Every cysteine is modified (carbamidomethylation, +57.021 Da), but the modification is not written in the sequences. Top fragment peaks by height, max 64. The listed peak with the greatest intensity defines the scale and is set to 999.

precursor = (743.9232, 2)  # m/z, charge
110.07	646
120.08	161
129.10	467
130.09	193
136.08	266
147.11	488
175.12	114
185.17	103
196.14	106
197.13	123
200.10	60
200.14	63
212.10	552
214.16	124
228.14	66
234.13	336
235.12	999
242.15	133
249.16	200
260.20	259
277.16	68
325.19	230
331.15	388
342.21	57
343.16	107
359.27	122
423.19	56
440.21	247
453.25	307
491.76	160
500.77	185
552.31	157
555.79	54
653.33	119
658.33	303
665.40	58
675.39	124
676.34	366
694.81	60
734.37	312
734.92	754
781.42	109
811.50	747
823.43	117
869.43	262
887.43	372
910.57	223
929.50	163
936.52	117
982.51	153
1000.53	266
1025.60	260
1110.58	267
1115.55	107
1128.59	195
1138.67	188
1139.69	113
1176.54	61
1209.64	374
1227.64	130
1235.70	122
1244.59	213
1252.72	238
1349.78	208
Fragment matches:
147.11 y1 +K
260.20 y2 +I
359.27 y3 +V
811.50 y7
910.57 y8 +V
1025.60 y9 +D
1138.67 y10 +I
1252.72 y11 +N
1349.78 y12 +P
675.39 y12²⁺
235.12 b2 +HP
676.34 b6
887.43 b8 +PN
1000.53 b9 +L
500.77 b9²⁺
1128.59 b10 +Q
1227.64 b11 +V
129.10 y1-H2O
130.09 y1-NH3
1235.70 y11-NH3
331.15 b3-H2O
658.33 b6-H2O
869.43 b8-H2O
982.51 b9-H2O
491.76 b9-H2O²⁺
1110.58 b10-H2O
555.79 b10-H2O²⁺
1209.64 b11-H2O
734.92 precursor-H2O²⁺
197.13 int(VP)
200.14 int(NI-CO)
212.10 int(PN)
214.16 int(LQ-CO)
228.14 int(NI)
242.15 int(LQ)
325.19 int(PNI)
343.16 int(NID)
440.21 int(PNID)
453.25 int(PNLQ)
552.31 int(PNLQV)
110.07 immonium H
Possible sequences:
- HPNIDVPNLQVIK - 99%
Mods: none; Precursor error: +1.0 ppm; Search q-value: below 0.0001; Precursor neutral mass: 1485.832 Da; Order taken from the database: P7-N8

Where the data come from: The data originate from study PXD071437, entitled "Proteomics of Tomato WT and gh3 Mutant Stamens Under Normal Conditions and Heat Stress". Sample source (organism): Solanum lycopersicum. Sample details: strain: Micro-Tom; material: stamens from 10 mm floral buds. Enzyme used for proteolysis: trypsin. Instrument: Q Exactive.